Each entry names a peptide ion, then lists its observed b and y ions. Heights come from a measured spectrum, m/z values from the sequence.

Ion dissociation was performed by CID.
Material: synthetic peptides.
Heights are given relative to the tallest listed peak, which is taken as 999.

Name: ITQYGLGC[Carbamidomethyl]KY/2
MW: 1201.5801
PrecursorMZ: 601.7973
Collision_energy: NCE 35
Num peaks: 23
182.081 78 y1
215.139 161 b2
310.176 249 y2
320.660 5 y5(2+)
343.198 156 b3
349.171 12 y6(2+)
430.702 14 y7(2+)
470.207 163 y3
494.731 633 y8(2+)
506.261 295 b4
511.260 190 b9(2+)
527.228 824 y4
545.255 598 y9(2+)
563.282 143 b5
640.312 241 y5
676.366 486 b6
697.334 999 y6
733.388 55 b7
860.397 965 y7
893.419 454 b8
988.456 712 y8
1021.514 267 b9
1089.503 214 y9

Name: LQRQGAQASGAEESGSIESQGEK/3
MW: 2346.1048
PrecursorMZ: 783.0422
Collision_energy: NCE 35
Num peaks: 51
242.150 31 b2
276.155 50 y2
292.169 136 b5(2+)
333.177 182 y3
339.159 42 y6(2+)
398.251 167 b3
427.236 33 b8(2+)
439.217 49 y8(2+)
461.235 131 y4
470.752 84 b9(2+)
499.262 55 b10(2+)
511.243 136 y10(2+)
526.310 149 b4
534.781 205 b11(2+)
548.267 805 y5
575.765 56 y11(2+)
583.331 35 b5
599.302 604 b12(2+)
640.286 113 y12(2+)
654.368 199 b6
663.823 863 b13(2+)
675.805 55 y13(2+)
677.310 984 y6
704.315 149 y14(2+)
707.339 999 b14(2+)
735.850 343 b15(2+)
790.394 295 y7
835.908 541 b17(2+)
847.379 27 y17(2+)
853.464 262 b8
877.426 420 y8
900.430 786 b18(2+)
934.448 989 y9
940.496 144 b9
943.946 79 b19(2+)
997.517 28 b10
1021.480 679 y10
1036.486 165 b21(2+)
1053.488 78 y21(2+)
1068.554 138 b11
1101.007 422 b22(2+)
1117.518 7 y22(2+)
1150.522 422 y11
1197.597 51 b12
1279.565 215 y12
1326.640 42 b13
1350.602 8 y13
1407.623 27 y14
1413.672 18 b14
1494.655 34 y15
1565.693 16 y16

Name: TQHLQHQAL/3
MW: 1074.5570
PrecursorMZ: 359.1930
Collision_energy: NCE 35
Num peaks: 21
132.102 85 y1
184.090 3 b3(2+)
203.139 21 y2
230.114 17 b2
234.632 1 y4(2+)
240.632 3 b4(2+)
298.661 3 y5(2+)
331.198 14 y3
355.203 1 y6(2+)
367.172 17 b3
373.191 59 b6(2+)
423.733 89 y7(2+)
437.220 215 b7(2+)
468.257 6 y4
472.738 999 b8(2+)
487.762 58 y8(2+)
596.315 5 y5
608.315 4 b5
709.399 2 y6
745.374 4 b6
846.458 1 y7

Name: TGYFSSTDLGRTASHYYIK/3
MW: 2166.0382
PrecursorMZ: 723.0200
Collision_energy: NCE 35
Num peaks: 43
260.197 3 y2
322.140 112 b3
362.195 3 y5(2+)
405.711 5 y6(2+)
423.260 13 y3
441.229 45 y7(2+)
469.208 29 b4
491.753 4 y8(2+)
556.240 17 b5
569.804 10 y9(2+)
586.324 13 y4
593.280 8 b11(2+)
598.315 45 y10(2+)
643.272 15 b6
643.804 15 b12(2+)
654.857 99 y11(2+)
679.323 23 b13(2+)
712.370 64 y12(2+)
722.839 1 b14(2+)
744.320 3 b7
762.894 103 y13(2+)
791.368 7 b15(2+)
806.410 261 y14(2+)
810.414 42 y6
849.926 781 y15(2+)
859.347 22 b8
872.900 19 b16(2+)
881.452 8 y7
923.460 999 y16(2+)
954.432 26 b17(2+)
972.431 6 b9
982.499 13 y8
1004.992 239 y17(2+)
1010.974 66 b18(2+)
1033.503 63 y18(2+)
1138.600 1 y9
1185.553 2 b11
1195.622 1 y10
1286.601 1 b12
1308.706 5 y11
1357.638 3 b13
1423.733 1 y12
1444.670 1 b14

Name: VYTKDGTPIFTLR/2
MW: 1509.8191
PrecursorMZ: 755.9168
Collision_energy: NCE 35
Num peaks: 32
263.139 35 b2
288.203 19 y2
364.187 54 b3
373.732 7 y6(2+)
383.193 1 b7(2+)
389.251 55 y3
424.255 4 y7(2+)
488.261 7 b9(2+)
492.282 22 b4
510.280 8 y9(2+)
536.319 84 y4
574.327 211 y10(2+)
607.309 199 b5
612.319 16 b11(2+)
624.851 525 y11(2+)
649.403 23 y5
664.330 42 b6
668.861 11 b12(2+)
706.383 144 y12(2+)
746.456 999 y6
765.378 72 b7
847.504 96 y7
862.430 9 b8
904.525 459 y8
975.515 35 b9
1019.552 695 y9
1122.583 27 b10
1147.647 100 y10
1223.631 15 b11
1248.695 88 y11
1336.715 39 b12
1411.758 1 y12

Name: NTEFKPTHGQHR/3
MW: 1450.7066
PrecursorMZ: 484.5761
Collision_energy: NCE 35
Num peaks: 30
175.119 213 y1
216.098 118 b2
220.622 1 y3(2+)
249.133 25 y4(2+)
312.178 27 y2
317.662 40 y5(2+)
345.140 41 b3
359.182 19 b6(2+)
368.186 22 y6(2+)
409.706 23 b7(2+)
416.712 266 y7(2+)
478.235 362 b8(2+)
480.760 6 y8(2+)
492.209 19 b4
497.258 120 y4
506.746 102 b9(2+)
554.294 595 y9(2+)
570.775 115 b10(2+)
618.815 999 y10(2+)
620.304 68 b5
634.317 40 y5
639.305 128 b11(2+)
669.339 277 y11(2+)
717.357 10 b6
735.365 19 y6
818.404 10 b7
832.417 57 y7
955.463 2 b8
1140.543 5 b10
1236.623 1 y10

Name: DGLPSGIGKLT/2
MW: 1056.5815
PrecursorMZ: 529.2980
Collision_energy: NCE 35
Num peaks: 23
173.056 13 b2
233.150 40 y2
286.140 222 b3
294.689 1 y6(2+)
338.205 1 y7(2+)
361.245 16 y3
383.193 14 b4
386.732 852 y8(2+)
413.227 21 b9(2+)
418.266 180 y4
443.274 48 y9(2+)
469.769 299 b10(2+)
470.225 299 b5
471.785 12 y10(2+)
588.372 67 y6
640.330 147 b7
675.404 29 y7
697.352 13 b8
772.456 999 y8
825.446 127 b9
885.540 3 y9
938.531 231 b10
942.562 1 y10

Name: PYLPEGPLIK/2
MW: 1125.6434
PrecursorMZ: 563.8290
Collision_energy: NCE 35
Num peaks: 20
260.197 9 y2
261.123 416 b2
264.181 1 y5(2+)
373.281 5 y3
374.207 352 b3
377.229 20 y7(2+)
433.771 51 y8(2+)
470.334 11 y4
471.260 10 b4
515.303 4 y9(2+)
527.355 56 y5
600.303 24 b5
656.398 17 y6
657.324 11 b6
753.451 999 y7
754.377 249 b7
866.535 328 y8
867.461 99 b8
980.545 31 b9
1029.598 37 y9

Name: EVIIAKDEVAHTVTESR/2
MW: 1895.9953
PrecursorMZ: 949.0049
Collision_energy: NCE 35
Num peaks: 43
262.151 1 y2
342.202 81 b3
391.194 27 y3
449.748 3 b8(2+)
455.286 67 b4
492.241 150 y4
499.282 12 b9(2+)
500.265 14 y9(2+)
526.324 83 b5
564.786 16 y10(2+)
591.310 112 y5
603.330 21 b11(2+)
622.299 33 y11(2+)
654.419 60 b6
686.347 169 y12(2+)
692.357 381 y6
703.388 91 b13(2+)
721.865 313 y13(2+)
753.912 20 b14(2+)
769.445 332 b7
778.407 252 y14(2+)
818.433 21 b15(2+)
829.416 618 y7
834.949 322 y15(2+)
861.949 11 b16(2+)
884.484 752 y16(2+)
898.488 150 b8
900.453 788 y8
997.556 103 b9
999.522 390 y9
1068.594 117 b10
1128.564 617 y10
1205.652 220 b11
1243.591 999 y11
1306.700 83 b12
1371.686 406 y12
1405.769 120 b13
1442.723 395 y13
1506.816 23 b14
1555.807 88 y14
1635.859 156 b15
1668.891 14 y15
1722.891 33 b16

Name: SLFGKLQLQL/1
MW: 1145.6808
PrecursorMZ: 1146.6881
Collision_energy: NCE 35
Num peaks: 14
348.192 13 b3
373.245 11 y3
405.213 21 b4
501.303 7 y4
533.308 103 b5
614.387 27 y5
646.392 434 b6
742.482 70 y6
774.451 445 b7
799.504 177 y7
887.535 976 b8
946.572 222 y8
1015.594 999 b9
1059.656 13 y9

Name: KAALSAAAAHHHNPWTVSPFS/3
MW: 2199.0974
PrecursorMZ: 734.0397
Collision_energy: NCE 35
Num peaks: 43
236.150 1 b5(2+)
253.118 33 y2
271.176 4 b3
342.706 6 b8(2+)
350.171 273 y3
378.224 2 b9(2+)
384.261 22 b4
437.203 229 y4
446.754 21 b10(2+)
471.293 11 b5
515.283 35 b11(2+)
536.271 31 y5
542.330 22 b6
583.812 59 b12(2+)
586.280 36 y10(2+)
637.319 67 y6
640.834 197 b13(2+)
684.404 65 b8
723.339 61 y12(2+)
755.441 11 b9
758.858 25 y13(2+)
782.400 132 b15(2+)
794.376 3 y14(2+)
823.398 59 y7
832.924 110 b16(2+)
865.413 89 y16(2+)
882.458 619 b17(2+)
892.500 34 b10
908.929 159 y17(2+)
920.451 111 y8
925.974 999 b18(2+)
965.471 42 y18(2+)
974.500 35 b19(2+)
1000.990 118 y19(2+)
1029.559 9 b11
1034.494 20 y9
1036.508 409 y20(2+)
1048.035 63 b20(2+)
1166.618 7 b12
1171.553 14 y10
1280.661 21 b13
1308.612 3 y11
1445.671 3 y12

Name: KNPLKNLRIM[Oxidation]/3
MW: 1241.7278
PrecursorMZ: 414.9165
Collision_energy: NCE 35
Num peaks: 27
122.076 1 b2(2+)
166.053 56 y1
218.123 1 y3(2+)
227.145 20 b4(2+)
243.145 45 b2
274.665 11 y4(2+)
279.137 86 y2
291.192 34 b5(2+)
331.686 163 y5(2+)
340.198 47 b3
348.214 21 b6(2+)
395.734 141 y6(2+)
435.238 206 y3
452.276 41 y7(2+)
453.282 171 b4
482.806 89 b8(2+)
500.802 999 y8(2+)
539.348 102 b9(2+)
548.323 318 y4
557.824 715 y9(2+)
581.377 192 b5
662.365 438 y5
695.420 1 b6
790.460 57 y6
808.504 1 b7
903.544 6 y7
964.605 1 b8

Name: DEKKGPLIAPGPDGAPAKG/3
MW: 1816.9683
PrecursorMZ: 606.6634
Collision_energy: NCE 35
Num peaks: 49
187.090 4 b3(2+)
204.134 19 y2
245.077 58 b2
251.137 1 b4(2+)
275.171 6 y3
328.174 5 b6(2+)
356.685 105 y8(2+)
372.224 102 y4
373.172 19 b3
384.716 3 b7(2+)
385.196 30 y9(2+)
433.722 999 y10(2+)
441.258 62 b8(2+)
443.261 14 y5
469.241 260 y11(2+)
476.777 367 b9(2+)
500.283 161 y6
501.267 61 b4
525.303 162 b10(2+)
525.783 162 y12(2+)
553.814 113 b11(2+)
558.288 17 b5
582.325 12 y13(2+)
615.310 25 y7
630.851 9 y14(2+)
655.341 4 b6
659.854 136 b13(2+)
688.364 8 b14(2+)
712.362 188 y8
723.409 162 y16(2+)
723.883 162 b15(2+)
768.425 46 b7
769.384 186 y9
772.409 19 b16(2+)
787.457 31 y17(2+)
807.928 352 b17(2+)
851.978 1 y18(2+)
866.437 840 y10
881.509 177 b8
937.474 113 y11
952.546 550 b9
1049.599 9 b10
1050.558 19 y12
1106.620 17 b11
1163.642 3 y13
1203.673 1 b12
1317.716 1 y15
1318.700 1 b13
1375.722 1 b14